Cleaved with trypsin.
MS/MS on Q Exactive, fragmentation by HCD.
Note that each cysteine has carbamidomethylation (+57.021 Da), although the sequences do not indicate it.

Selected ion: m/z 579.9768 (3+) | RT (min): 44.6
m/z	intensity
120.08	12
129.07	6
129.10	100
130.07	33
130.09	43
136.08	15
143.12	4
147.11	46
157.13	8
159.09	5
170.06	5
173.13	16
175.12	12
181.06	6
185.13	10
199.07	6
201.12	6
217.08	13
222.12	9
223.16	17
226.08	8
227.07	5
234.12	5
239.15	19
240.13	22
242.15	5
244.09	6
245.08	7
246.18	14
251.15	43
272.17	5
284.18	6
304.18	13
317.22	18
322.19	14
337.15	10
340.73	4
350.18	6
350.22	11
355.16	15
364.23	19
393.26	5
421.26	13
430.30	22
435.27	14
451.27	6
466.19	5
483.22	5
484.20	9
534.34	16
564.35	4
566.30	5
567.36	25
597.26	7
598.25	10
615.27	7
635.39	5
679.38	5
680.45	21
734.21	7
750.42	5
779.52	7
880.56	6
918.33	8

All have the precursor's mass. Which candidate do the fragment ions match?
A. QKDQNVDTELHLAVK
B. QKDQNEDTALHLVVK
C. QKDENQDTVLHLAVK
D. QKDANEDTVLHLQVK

QKDENQDTVLHLAVK, option C.

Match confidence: high, 99%
Peak annotations:
b2-H2O++	120.08
y1-H2O	129.10
y1-NH3	130.09
y1	147.11
b2-H2O	239.15
b2-NH3	240.13
y2	246.18
y5++	284.18
y3	317.22
int HLA	322.19
y6++	340.73
int VLH	350.22
b3-NH3	355.16
int LHL	364.23
int HLAV	421.26
y4	430.30
int LHLA	435.27
int TVLH	451.27
b4-H2O	483.22
b4-NH3	484.20
y5	567.36
b5-H2O	597.26
b5-NH3	598.25
b5	615.27
y6	680.45
y7	779.52
y8	880.56